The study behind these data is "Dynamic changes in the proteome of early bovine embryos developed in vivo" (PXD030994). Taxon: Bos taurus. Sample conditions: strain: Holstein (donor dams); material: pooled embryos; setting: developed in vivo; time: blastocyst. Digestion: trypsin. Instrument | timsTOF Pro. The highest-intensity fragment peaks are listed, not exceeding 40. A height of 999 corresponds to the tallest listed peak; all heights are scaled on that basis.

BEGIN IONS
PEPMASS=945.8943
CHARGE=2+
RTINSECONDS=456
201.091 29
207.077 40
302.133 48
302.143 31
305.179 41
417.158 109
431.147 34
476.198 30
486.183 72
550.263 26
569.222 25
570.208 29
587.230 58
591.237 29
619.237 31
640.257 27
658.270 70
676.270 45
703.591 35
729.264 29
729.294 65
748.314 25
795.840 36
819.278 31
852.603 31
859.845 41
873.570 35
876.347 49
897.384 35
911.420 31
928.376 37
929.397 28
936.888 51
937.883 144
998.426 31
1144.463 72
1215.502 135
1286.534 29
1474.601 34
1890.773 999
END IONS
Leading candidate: TAEDSTAAM(+15.99)SSDSATGSSAK 90%
Modifications: oxidation on M9 | Precursor error: -3.0 ppm | Bonds covered: 7 of 19 | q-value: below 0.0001 | Residues whose order the peaks leave open: T1-A2, S5-T6, M9-S17, S18-K20
Fragment assignments: 302.133 b(3); 305.179 y(3); 417.158 b(4); 486.183 b(5)-H2O; 587.230 b(6)-H2O; 676.270 b(7); 729.294 b(8)-H2O; 859.845 y(18)++; 936.888 prec-H2O++; 1144.463 y(12); 1215.502 y(13); 1286.534 y(14); 1474.601 y(16); 1890.773 prec